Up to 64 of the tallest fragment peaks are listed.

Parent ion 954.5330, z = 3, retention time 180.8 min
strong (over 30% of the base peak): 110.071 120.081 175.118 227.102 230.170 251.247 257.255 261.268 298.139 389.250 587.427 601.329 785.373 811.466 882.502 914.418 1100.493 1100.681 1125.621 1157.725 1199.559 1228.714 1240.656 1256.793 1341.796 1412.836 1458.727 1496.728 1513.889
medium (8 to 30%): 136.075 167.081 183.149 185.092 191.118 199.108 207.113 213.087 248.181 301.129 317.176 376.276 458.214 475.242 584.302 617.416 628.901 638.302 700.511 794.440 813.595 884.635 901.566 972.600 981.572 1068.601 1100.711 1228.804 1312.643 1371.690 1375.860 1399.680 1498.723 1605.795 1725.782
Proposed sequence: (+229.16)-K(+229.16)LIATDGVFSMDGSVAPLPDITR, probability 99%
Modified residues: a TMT 6/10/11-plex tag on the N-terminus and a TMT 6/10/11-plex tag on K1
Molecular formula: C122[13C]8H215N29[15N]2O38S
Calculated mass: 2860.5774 Da
Explained intensity: 43%
Backbone bonds with an ion: 18 of 22
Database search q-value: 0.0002
Species: Mytilus galloprovincialis
Measured neutral mass: 2860.577 Da
Fragment ions: F immonium at 120.081 | y1 at 175.118 | intact tag at 230.170 | y3 at 389.250 | y5-NH3 at 584.302 | b1 at 587.427 | y5 at 601.329 | b8 2+ at 628.901 | b2 at 700.511 | y7-NH3 at 794.440 | y7 at 811.466 | b3 at 813.595 | y8 at 882.502 | b4 at 884.635 | y9 at 981.572 | y10 at 1068.601 | b6 at 1100.711 | y11 at 1125.621 | b7 at 1157.725 | a8 at 1228.804 | y12 at 1240.656 | b8 at 1256.793 | y13 at 1371.690 | y14 at 1458.727 | y15 at 1605.795

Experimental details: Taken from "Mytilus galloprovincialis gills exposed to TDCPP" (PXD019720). Sampled organism(s): Mytilus galloprovincialis. Conditions of this sample: run type: fraction series; material: gills; mixed conditions: control, solvent control (acetone) and TDCPP 10 µg/L at 7 and 28 days; extract: high pH reversed-phase peptide fraction; fraction: fraction 7. Peptides were produced with trypsin as the protease. Run on LTQ Orbitrap Elite.